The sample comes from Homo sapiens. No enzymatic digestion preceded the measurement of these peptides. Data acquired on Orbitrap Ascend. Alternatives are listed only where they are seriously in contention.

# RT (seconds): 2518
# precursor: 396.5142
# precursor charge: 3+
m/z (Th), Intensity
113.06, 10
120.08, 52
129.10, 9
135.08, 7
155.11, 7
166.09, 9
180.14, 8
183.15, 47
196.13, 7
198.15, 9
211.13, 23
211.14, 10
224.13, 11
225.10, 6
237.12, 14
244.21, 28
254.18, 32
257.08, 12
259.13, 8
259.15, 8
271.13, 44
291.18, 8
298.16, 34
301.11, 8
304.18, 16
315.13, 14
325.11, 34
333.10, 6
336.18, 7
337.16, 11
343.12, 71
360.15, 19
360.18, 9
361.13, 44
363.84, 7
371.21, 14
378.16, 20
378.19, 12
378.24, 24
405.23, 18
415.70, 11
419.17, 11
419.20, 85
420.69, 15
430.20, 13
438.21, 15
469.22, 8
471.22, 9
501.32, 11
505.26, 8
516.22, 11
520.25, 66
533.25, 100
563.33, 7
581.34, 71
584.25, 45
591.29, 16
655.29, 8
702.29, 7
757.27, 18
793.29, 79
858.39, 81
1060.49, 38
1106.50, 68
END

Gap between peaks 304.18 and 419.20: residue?
Measured gap 115.02 versus residue mass 115.03: a match to aspartate (D).

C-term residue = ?
Phenylalanine, i.e. F.

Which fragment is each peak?
b4 = 533.25, b3 = 419.20, b7-NH3 = 858.39, y4-CH4SO = 520.25, imm. F = 120.08, y4 = 584.25, y3-CH4SO = 405.23, y5-CH4SO = 591.29, b2 = 304.18, b7^2 = 438.21, y8^2 = 516.22, DRM(+15.99) internal = 419.17, y1 = 166.09, y5 = 655.29, a4 = 505.26, y3 = 469.22, b6-NH3 = 702.29

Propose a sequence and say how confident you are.
RFDNADRM(+15.99)F
How sure: 0.99

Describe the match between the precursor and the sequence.
From the calculated m/z, 396.5136, an error of +1.5 ppm follows.

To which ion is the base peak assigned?
mz=533.25; ion=b4; description=the first 4 residues (RFDN), charge 1+

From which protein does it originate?
Protein FAN (NSMAF, Q92636), residues 417 to 425.